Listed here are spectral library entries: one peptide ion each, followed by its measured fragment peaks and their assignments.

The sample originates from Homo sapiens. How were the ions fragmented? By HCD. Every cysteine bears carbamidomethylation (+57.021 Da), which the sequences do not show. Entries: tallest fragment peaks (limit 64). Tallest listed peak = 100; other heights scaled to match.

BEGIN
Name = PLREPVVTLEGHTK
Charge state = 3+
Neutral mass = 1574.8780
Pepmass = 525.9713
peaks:
110.073 = 14.6 [immonium H]
129.104 = 14.4 [y1-H2O]
136.078 = 11.6
147.115 = 9.5 [y1]
158.094 = 4.4
169.136 = 4.3
173.058 = 6.7
173.131 = 9.6 [int(VT-CO)]
175.121 = 46.9 [b3-H2O^2]
183.152 = 10.2 [a2]
187.147 = 19.0 [int(TL-CO)]
195.091 = 4.5 [int(GH)]
197.058 = 21.9
201.126 = 7.6 [int(VT)]
215.069 = 19.8
215.142 = 8.4 [int(TL)]
226.085 = 10.7
230.081 = 22.5
244.169 = 4.3
248.164 = 12.6 [y2]
254.081 = 51.7
274.191 = 22.4
297.179 = 16.5 [b5^2]
324.134 = 8.1 [int(EGH)]
332.715 = 32.3
339.171 = 17.1
346.714 = 16.2 [b6^2]
367.166 = 28.8
367.210 = 4.9 [y3-H2O]
367.252 = 3.9 [b3]
385.224 = 6.8 [y3]
424.236 = 9.0 [y4-H2O]
425.184 = 4.4 [int(EGHT)]
437.766 = 6.9 [b8-H2O^2]
442.247 = 26.2 [y4]
466.213 = 11.6
496.296 = 22.3 [b4]
516.235 = 7.7
538.270 = 9.6
553.280 = 16.4 [y5-H2O]
567.211 = 7.6
569.225 = 42.3
571.208 = 16.4
571.298 = 42.9
593.245 = 7.4
593.349 = 17.7 [b5]
617.375 = 4.4
664.424 = 30.0 [a6]
680.295 = 16.8
682.310 = 13.0
684.385 = 33.6
692.419 = 100.0 [b6]
706.329 = 4.0
707.335 = 9.9
763.495 = 13.9 [a7]
767.417 = 15.8 [y7-H2O]
785.425 = 67.1 [y7]
791.489 = 37.1 [b7]
835.426 = 4.4
853.426 = 4.4
874.524 = 10.7 [b8-H2O]
884.495 = 24.0 [y8]
892.537 = 8.2 [b8]
936.402 = 8.0
END
Conf.: 99%

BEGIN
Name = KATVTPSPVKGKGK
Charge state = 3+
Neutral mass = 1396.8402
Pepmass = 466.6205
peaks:
110.071 = 4.2
129.102 = 100.0 [y1-H2O]
145.096 = 4.6 [int(AT-CO)]
147.112 = 3.9 [y1]
155.118 = 8.4
157.096 = 8.2 [int(PS-CO)]
169.133 = 6.6
173.093 = 6.5 [int(AT)]
173.128 = 21.7 [int(TV-CO)]
182.128 = 3.8 [b2-H2O]
183.112 = 8.0 [b2-NH3]
185.091 = 9.4 [int(PS)]
200.139 = 10.3 [b2]
201.123 = 21.4 [int(TV)]
204.134 = 8.1 [y2]
218.973 = 3.8
236.984 = 3.7
254.149 = 13.9
301.186 = 5.7 [b3]
302.171 = 4.0 [int(TVT)]
314.218 = 7.2 [y3-H2O]
325.225 = 4.2 [int(PVK)]
328.795 = 6.6
328.852 = 3.7
332.228 = 3.9 [y3]
342.831 = 3.6
355.203 = 5.4
357.236 = 32.9 [y7^2]
373.205 = 8.3 [int(ATVT)]
378.854 = 10.3
386.858 = 4.1
388.856 = 7.9
389.250 = 16.5 [y4]
400.254 = 11.0 [b4]
406.864 = 9.9
440.277 = 7.2 [y9-H2O^2]
449.278 = 31.4 [y9^2]
454.940 = 6.7
457.736 = 6.2
460.618 = 12.1 [prec-H2O^3]
460.946 = 25.9 [prec-NH3^3]
483.291 = 15.6 [b5-H2O]
484.274 = 4.3 [b5-NH3]
490.798 = 7.3 [y10-H2O^2]
499.802 = 25.7 [y10^2]
501.302 = 34.5 [b5]
513.322 = 6.8
517.344 = 32.8 [y5]
549.340 = 4.0 [y11^2]
590.857 = 7.9 [y12-H2O^2]
599.858 = 15.2 [y12^2]
616.414 = 10.9 [y6]
626.378 = 9.0 [b13^2]
635.378 = 23.7 [y13^2]
667.375 = 15.8 [b7-H2O]
685.382 = 18.7 [b7]
694.432 = 5.4
695.455 = 4.6
705.350 = 3.7
713.465 = 49.7 [y7]
800.497 = 17.3 [y8]
879.542 = 4.6 [y9-H2O]
897.549 = 49.8 [y9]
998.598 = 13.0 [y10]
END
Conf.: 99%

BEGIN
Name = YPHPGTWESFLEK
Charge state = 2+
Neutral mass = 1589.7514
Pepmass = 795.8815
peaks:
110.071 = 48.0 [immonium H]
119.443 = 4.1
120.081 = 7.3 [immonium F]
129.102 = 9.1 [y1-H2O]
130.086 = 6.4 [y1-NH3]
136.076 = 9.9 [immonium Y]
138.066 = 6.5
147.112 = 11.8 [y1]
166.061 = 6.3
190.859 = 4.9
192.762 = 4.9
193.250 = 5.8
233.128 = 5.5 [a2]
235.118 = 61.5 [int(PH)]
252.027 = 5.3
258.145 = 12.5 [y2-H2O]
261.122 = 6.3 [b2]
276.155 = 9.9 [y2]
358.310 = 5.6
380.171 = 14.4 [b3-H2O]
388.627 = 6.5
389.241 = 12.2 [y3]
390.716 = 9.7
398.180 = 41.1 [b3]
428.423 = 6.6
597.293 = 28.1 [y10^2]
597.794 = 30.7 [y10^2 M+1]
656.820 = 100.0 [y11-H2O^2]
665.821 = 70.1 [y11^2]
707.628 = 9.1
786.880 = 10.9 [prec-H2O^2]
833.238 = 8.4
927.657 = 8.5
938.438 = 9.6
1096.540 = 13.7 [y9]
1097.532 = 24.4
1193.588 = 72.9 [y10]
1330.630 = 13.4 [y11]
1397.633 = 11.9
1480.628 = 10.1
END
Conf.: 99%